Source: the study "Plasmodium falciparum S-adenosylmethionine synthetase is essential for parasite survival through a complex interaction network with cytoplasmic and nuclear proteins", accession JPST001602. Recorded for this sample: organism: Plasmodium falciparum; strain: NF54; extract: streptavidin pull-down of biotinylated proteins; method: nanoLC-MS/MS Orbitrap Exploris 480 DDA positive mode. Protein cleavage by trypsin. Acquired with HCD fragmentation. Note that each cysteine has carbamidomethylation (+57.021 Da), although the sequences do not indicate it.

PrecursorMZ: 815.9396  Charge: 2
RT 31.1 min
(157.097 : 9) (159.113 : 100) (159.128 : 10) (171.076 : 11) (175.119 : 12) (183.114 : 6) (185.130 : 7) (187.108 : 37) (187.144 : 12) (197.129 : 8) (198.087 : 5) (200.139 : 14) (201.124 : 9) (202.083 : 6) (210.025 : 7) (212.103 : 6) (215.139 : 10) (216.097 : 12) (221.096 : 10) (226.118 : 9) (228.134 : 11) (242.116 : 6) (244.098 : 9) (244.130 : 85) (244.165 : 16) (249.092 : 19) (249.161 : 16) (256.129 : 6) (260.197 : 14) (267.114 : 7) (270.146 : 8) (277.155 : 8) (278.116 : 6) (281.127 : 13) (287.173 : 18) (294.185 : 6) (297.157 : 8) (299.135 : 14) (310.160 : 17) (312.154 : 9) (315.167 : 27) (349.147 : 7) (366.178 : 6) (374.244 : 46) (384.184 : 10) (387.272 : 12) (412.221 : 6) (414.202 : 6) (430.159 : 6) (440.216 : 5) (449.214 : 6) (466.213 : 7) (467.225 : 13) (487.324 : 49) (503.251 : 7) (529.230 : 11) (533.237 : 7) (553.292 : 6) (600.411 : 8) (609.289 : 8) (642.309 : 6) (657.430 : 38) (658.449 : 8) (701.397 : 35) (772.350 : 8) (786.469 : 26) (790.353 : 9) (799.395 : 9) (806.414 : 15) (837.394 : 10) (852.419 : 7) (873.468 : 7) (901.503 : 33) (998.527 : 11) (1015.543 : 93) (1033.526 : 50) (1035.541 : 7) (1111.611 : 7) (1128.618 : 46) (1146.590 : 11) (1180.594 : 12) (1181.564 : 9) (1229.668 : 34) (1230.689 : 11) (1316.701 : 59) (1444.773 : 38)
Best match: SVGASTLNDEGIINLK (prob. 0.99)
Monoisotopic mass: 1629.8574 Da
Error: +4.5 ppm
Share of listed intensity explained: 61%
Bond coverage: 13 of 15
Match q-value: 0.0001
Measured neutral mass: 1629.865 Da
Annotation:
y2: 260.197
y3: 374.244
y4: 487.324
y5: 600.411
y6: 657.430
y7: 786.469
y8: 901.503
y9: 1015.543
y10: 1128.618
y11: 1229.668
y12: 1316.701
y14: 1444.773
b2: 187.108
b3: 244.130
b4: 315.167
b6: 503.251
y9-NH3: 998.527
y10-NH3: 1111.611
b3-H2O: 226.118
b4-H2O: 297.157
b5-H2O: 384.184
a2: 159.113
a4: 287.173
int VG: 157.097
int TL-CO: 187.144
int TL-H2O: 197.129
int GAS-H2O: 198.087
int LN-CO: 200.139
int TL: 215.139
int GAS: 216.097
int LN: 228.134